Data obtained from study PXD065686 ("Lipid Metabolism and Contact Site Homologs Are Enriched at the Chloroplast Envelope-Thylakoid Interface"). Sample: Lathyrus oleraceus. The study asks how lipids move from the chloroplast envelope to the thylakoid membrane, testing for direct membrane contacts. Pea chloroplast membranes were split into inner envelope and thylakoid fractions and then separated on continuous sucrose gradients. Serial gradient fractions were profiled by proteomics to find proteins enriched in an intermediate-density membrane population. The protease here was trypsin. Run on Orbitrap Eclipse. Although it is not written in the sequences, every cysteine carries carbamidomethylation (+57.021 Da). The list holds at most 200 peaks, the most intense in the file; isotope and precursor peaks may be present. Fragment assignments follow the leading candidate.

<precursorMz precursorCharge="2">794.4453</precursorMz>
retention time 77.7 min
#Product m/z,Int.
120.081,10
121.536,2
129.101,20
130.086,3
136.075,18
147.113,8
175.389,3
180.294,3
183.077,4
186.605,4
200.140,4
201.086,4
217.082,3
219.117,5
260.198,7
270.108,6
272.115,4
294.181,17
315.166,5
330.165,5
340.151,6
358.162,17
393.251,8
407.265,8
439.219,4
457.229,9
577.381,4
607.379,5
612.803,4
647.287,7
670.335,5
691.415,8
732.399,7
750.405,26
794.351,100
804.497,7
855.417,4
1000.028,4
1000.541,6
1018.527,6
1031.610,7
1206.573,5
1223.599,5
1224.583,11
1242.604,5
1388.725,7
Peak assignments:
- 120.081: imm. F
- 129.101: y1-H2O
- 130.086: y1-NH3
- 147.113: y1
- 200.140: b2
- 260.198: y2
- 315.166: b3
- 407.265: y3
- 691.415: y6
- 804.497: y7
Best match: AKDNGANIINGLFLK (confidence 0.99)
Theoretical neutral mass: 1586.8780 Da
Explained intensity: 19%
Backbone bonds with an ion: 7 of 14
Protein: Geranylgeranyl diphosphate reductase, chloroplastic (KIW84_041657, A0A9D4XD85)
Protein positions: 153-167
Protein's organism: Pisum sativum
Neutral mass: 1586.876 Da
Order not fixed by the main ion series: A1-K2, N4-I8, N10-L12